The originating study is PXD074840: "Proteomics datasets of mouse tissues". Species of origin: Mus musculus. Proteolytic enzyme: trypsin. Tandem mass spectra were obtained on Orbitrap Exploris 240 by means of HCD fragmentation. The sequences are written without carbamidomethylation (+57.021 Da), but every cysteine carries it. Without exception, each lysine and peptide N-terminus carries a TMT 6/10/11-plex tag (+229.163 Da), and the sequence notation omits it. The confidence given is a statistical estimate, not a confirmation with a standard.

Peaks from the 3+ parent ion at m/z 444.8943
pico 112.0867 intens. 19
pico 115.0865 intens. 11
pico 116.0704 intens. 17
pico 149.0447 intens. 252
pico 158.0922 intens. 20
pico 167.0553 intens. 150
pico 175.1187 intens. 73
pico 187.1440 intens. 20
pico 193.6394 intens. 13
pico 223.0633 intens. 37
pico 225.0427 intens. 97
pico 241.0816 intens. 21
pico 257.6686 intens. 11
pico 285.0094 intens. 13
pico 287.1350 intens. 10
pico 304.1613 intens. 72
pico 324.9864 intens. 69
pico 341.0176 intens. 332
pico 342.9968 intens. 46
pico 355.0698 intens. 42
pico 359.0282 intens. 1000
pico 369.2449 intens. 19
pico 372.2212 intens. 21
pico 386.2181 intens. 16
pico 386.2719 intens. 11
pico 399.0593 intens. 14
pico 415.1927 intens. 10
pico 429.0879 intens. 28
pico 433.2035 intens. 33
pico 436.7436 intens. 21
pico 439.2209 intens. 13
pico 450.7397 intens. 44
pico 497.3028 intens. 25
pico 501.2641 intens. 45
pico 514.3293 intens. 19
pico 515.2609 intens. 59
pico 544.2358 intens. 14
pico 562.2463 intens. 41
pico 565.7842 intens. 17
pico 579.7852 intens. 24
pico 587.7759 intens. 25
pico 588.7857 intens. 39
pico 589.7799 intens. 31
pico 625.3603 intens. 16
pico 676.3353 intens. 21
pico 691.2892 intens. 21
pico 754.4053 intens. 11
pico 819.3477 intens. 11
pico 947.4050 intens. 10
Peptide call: RQQEEEER
Assignment confidence: secure, 99%
Elemental formula: C50[13C]4H90N17[15N]O21; Calculated monoisotopic mass: 1331.6632 Da; Precursor error: -1.6 ppm; Matched intensity: 20%; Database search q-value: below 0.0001; Protein: Spectrin beta chain, non-erythrocytic 1 (Sptbn1, Q62261)
Peak labels:
175.1187,y1
304.1613,y2
433.2035,y3
562.2463,y4
691.2892,y5
819.3477,y6
947.4050,y7
386.2719,b1
193.6394,b1^2
514.3293,b2
257.6686,b2^2
386.2181,b4^2
450.7397,b5^2
515.2609,b6^2
579.7852,b7^2
158.0922,y1-NH3
287.1350,y2-NH3
415.1927,y3-H2O
544.2358,y4-H2O
497.3028,b2-NH3
625.3603,b3-NH3
754.4053,b4-NH3
439.2209,parent-NH3^3
112.0867,Imm-R-NH3